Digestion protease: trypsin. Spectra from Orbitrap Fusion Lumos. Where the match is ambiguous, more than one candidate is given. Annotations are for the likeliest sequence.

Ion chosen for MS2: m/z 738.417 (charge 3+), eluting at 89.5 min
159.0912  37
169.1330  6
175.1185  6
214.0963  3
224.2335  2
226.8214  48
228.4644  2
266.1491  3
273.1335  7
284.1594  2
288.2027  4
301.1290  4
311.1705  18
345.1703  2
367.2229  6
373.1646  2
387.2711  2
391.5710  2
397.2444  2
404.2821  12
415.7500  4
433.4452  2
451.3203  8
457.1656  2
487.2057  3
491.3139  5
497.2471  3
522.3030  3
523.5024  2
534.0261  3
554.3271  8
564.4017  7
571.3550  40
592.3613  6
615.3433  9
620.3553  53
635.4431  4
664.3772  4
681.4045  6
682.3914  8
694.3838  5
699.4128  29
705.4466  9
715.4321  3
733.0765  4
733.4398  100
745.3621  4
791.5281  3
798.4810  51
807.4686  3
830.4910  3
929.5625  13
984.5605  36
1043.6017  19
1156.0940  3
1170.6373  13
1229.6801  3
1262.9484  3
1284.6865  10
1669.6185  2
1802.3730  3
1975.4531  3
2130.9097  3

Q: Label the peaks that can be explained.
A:
y1: 175.1185
y2: 288.2027
y3: 387.2711
y5: 571.3550
y6: 699.4128
y7: 798.4810
y8: 984.5605
y9: 1170.6373
y10: 1284.6865
b1: 404.2821
b2: 491.3139
b3: 620.3553
b4: 733.4398
b5: 830.4910
b6: 929.5625
b7: 1043.6017
b8: 1229.6801
y5-17: 554.3271
y6-18: 681.4045
y6-17: 682.3914
b4-18: 715.4321
a3: 592.3613
a4: 705.4466
internal-PSV-18: 266.1491
internal-NW-28: 273.1335
internal-PSV: 284.1594
internal-NW: 301.1290
internal-PVN: 311.1705
internal-WW-28: 345.1703
internal-WW: 373.1646
internal-PSVI: 397.2444
internal-NWW: 487.2057
internal-PVNW: 497.2471
immonium W: 159.0912

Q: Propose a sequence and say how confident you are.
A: {"[+304.2071]-VSELPVNWWVQPSVIR": 0.99}

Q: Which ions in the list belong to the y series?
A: y1, y2, y3, y5, y6, y7, y8, y9 and y10.

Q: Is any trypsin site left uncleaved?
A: None.